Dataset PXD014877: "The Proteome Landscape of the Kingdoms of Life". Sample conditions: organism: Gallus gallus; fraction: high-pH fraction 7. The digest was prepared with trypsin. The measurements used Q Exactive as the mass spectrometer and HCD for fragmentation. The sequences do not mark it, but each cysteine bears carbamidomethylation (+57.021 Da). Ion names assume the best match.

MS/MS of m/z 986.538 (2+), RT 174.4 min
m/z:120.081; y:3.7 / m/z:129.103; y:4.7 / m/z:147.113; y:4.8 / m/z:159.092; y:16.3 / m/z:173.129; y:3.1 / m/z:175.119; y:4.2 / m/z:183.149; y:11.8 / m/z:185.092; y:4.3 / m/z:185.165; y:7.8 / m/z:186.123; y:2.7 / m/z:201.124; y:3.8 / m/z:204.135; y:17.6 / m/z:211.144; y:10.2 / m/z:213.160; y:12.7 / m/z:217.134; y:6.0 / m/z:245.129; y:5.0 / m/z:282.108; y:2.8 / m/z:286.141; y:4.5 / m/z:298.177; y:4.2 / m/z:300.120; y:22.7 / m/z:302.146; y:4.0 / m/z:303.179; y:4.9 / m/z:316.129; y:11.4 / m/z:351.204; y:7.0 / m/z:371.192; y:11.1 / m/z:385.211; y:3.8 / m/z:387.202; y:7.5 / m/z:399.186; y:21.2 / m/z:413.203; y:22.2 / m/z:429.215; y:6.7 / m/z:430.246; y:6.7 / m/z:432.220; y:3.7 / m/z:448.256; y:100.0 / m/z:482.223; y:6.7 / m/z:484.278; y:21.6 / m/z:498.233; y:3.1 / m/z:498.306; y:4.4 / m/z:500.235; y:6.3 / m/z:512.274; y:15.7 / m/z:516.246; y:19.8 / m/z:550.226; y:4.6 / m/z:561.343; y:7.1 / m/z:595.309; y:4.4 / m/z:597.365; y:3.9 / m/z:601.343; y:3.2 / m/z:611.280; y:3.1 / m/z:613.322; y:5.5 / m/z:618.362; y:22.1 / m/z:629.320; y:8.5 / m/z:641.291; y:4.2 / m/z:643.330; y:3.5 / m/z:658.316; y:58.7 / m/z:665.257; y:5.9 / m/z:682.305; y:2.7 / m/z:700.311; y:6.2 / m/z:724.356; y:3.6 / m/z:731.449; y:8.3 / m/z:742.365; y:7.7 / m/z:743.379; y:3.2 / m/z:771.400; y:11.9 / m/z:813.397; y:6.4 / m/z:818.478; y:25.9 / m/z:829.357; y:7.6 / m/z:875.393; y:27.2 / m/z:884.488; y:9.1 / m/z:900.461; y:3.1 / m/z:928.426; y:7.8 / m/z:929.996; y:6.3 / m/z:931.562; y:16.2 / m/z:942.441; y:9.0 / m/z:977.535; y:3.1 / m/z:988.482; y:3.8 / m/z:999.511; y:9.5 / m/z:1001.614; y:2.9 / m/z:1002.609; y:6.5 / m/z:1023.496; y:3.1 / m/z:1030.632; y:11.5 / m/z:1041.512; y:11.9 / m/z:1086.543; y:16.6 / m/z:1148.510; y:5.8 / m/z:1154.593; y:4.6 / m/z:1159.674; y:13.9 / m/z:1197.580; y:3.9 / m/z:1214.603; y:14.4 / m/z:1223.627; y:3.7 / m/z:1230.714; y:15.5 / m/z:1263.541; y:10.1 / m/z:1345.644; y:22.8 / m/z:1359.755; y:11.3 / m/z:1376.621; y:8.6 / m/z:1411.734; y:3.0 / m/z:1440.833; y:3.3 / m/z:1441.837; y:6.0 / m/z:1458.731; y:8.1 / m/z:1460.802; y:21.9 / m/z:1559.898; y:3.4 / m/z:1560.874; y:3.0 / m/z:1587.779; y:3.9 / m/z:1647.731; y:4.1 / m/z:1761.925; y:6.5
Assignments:
147.113: y1
204.135: y2
351.204: y3
448.256: y4
561.343: y5
618.362: y6
731.449: y7
818.478: y8
931.562: y9
1030.632: y10
1159.674: y11
1230.714: y12
1359.755: y13
1460.802: y14
1761.925: y17
929.996: y18²⁺
211.144: b2
298.177: b3
413.203: b4
512.274: b5
613.322: b6
742.365: b7
813.397: b8
942.441: b9
1041.512: b10
1154.593: b11
1411.734: b14
129.103: y1-H2O
186.123: y2-H2O
430.246: y4-H2O
595.309: b6-H2O
724.356: b7-H2O
1023.496: b10-H2O
1223.627: b12-H2O
183.149: a2
385.211: a4
484.278: a5
977.535: precursor-H2O²⁺
173.129: internal-VT-CO
185.092: internal-PS
185.165: internal-VI-CO
201.124: internal-VT
213.160: internal-VI
217.134: internal-PF-CO
245.129: internal-PF
282.108: internal-PSD-H2O
300.120: internal-PSD
399.186: internal-PSDV
500.235: internal-PSDVT
120.081: immonium F
Candidate sequences:
  LPSDVTEAEVISLGLPFGK: 95%
PTMs: none
Monoisotopic mass: 1971.0565 Da
Matched intensity: 57%
Cleavages seen: 18 of 18
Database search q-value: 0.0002
Residues the ladder does not order: none